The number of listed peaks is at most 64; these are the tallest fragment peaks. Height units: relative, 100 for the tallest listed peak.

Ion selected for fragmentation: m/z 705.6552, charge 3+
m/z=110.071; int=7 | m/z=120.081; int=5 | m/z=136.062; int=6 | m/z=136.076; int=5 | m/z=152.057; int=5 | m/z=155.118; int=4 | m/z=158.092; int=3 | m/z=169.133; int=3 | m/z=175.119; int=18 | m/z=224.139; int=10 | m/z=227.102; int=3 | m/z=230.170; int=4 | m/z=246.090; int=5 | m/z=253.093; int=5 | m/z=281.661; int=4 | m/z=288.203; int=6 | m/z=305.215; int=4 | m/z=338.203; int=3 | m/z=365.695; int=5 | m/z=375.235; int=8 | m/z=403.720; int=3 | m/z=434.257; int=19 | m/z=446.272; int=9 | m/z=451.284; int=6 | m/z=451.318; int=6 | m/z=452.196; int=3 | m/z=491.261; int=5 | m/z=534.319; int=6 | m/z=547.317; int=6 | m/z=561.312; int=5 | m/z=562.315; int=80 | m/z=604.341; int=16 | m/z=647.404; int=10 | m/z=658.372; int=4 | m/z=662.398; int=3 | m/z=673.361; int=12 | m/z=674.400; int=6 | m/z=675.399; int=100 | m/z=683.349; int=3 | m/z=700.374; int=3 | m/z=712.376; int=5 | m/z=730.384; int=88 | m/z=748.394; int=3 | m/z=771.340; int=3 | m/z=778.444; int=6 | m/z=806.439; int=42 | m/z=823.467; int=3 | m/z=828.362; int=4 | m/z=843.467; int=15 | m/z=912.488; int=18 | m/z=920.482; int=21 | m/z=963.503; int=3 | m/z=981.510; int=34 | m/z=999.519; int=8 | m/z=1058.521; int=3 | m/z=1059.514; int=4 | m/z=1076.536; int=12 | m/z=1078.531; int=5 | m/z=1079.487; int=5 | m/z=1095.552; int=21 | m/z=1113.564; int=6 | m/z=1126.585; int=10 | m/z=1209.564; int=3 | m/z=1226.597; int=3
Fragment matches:
ion	m/z
y1 +R	175.119
y2 +L	288.203
y3 +S	375.235
y4 +A	446.272
y5 +T	547.317
y6 +G	604.341
y7 +S[Phospho]	771.340
y8 +G	828.362
b1 +[TMTpro]-E	434.257
b2 +Q	562.315
b3 +L	675.399
b4 +M	806.439
b5 +N	920.482
y1-NH3	158.092
y7-H3PO4	673.361
y8-H3PO4	730.384
y8-H3PO4++	365.695
y9-H3PO4	843.467
b3-NH3	658.372
b7-H3PO4	1076.536
a2	534.319
a3	647.404
a4	778.444
MN internal	246.090
cleaved tag	305.215
Assignment: [TMTpro]-EQLMNSS[Phospho]LGS[Phospho]GTASLR
Certainty: possible
Not ruled out: [TMTpro]-EQLMNS[Phospho]SLGS[Phospho]GTASLR - unlikely
Too few site-determining ions to place the modification firmly.
Species: Rattus norvegicus; Measured neutral mass: 2113.944 Da

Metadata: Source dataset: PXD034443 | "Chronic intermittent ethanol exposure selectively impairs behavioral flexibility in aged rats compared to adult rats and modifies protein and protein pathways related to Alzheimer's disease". Material from Rattus norvegicus was analysed. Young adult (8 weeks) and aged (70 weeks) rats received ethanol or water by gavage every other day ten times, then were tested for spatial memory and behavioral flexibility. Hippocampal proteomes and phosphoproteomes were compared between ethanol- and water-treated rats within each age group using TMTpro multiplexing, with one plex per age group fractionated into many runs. Experimental condition: material: hippocampus; time: young adult (8 weeks old at start); extract: phosphopeptide enrichment; tmt mix: ethanol gavage and water gavage rats; fraction: 10. Proteins were subjected to digestion with trypsin. The mass spectrometer was Q Exactive HF.